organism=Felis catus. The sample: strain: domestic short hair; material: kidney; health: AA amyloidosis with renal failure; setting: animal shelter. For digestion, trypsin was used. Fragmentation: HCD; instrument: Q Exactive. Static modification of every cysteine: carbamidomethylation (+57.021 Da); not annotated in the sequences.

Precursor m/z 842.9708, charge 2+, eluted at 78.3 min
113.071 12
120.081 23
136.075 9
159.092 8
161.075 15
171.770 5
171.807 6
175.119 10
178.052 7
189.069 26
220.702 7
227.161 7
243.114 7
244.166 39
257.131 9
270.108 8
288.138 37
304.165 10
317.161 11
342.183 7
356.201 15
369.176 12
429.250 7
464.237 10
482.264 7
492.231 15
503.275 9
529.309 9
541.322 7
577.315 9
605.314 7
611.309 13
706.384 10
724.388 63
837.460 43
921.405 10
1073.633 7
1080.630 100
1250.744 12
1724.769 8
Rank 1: GMVFGIPDGVLELIPK (probable)
Molecular formula: C79H129N17O21S
Share of listed intensity explained: 50%
Bonds covered: 6 of 15
From protein: Heparan sulfate proteoglycan 2 (HSPG2, A0ABI8AJX6)
Residues: 503-518
Taxon: Felis catus
Residues whose order the peaks leave open: G1-M2, P7-I14, P15-K16
Peaks accounted for:
immonium F	120.081
a2	161.075
b2	189.069
y2	244.166
internal-PDG	270.108
b3	288.138
internal-VFG	304.165
internal-PDGV	369.176
internal-PDGVL	482.264
b5	492.231
a6	577.315
b6	605.314
y10	1080.630
y12	1250.744